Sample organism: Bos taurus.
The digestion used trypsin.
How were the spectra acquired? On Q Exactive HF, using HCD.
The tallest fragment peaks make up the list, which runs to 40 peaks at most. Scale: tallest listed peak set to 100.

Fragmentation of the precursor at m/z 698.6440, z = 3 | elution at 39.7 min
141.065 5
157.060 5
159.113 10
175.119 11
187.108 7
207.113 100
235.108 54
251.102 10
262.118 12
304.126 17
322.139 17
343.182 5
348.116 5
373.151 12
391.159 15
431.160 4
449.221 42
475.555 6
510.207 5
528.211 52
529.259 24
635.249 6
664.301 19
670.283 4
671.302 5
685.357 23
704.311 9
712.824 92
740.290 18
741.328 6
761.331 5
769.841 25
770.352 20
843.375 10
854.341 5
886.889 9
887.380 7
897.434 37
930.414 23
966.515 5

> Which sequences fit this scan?
AYSSFNPPMSDPDRPPC(cam)R (0.99)

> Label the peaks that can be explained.
175.119 [y1], 207.113 [a2], 235.108 [b2], 251.102 [internal YS], 262.118 [internal FN], 304.126 [b3-H2O], 322.139 [b3], 343.182 [y5(2+)], 391.159 [b4-H2O], 431.160 [internal PMSD], 449.221 [y7(2+)], 528.211 [internal PPMSD], 529.259 [y4], 664.301 [y11(2+)], 670.283 [b6], 685.357 [y5], 704.311 [y12-NH3(2+)], 712.824 [y12(2+)], 761.331 [y13-NH3(2+)], 769.841 [y13(2+)], 843.375 [y14(2+)], 886.889 [y15(2+)], 897.434 [y7], 930.414 [y16(2+)]

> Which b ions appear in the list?
b2, b3 and b6.

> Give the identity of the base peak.
The peak at m/z 207.113 comes from a2, that is, the first 2 residues (AY), charge 1+, minus CO.

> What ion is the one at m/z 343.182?
The signal at m/z 343.182 corresponds to y5(2+), namely the last 5 residues (RPPCR), charge 2+.

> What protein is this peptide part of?
Carboxypeptidase E (CPE, P04836), residues 283 to 300.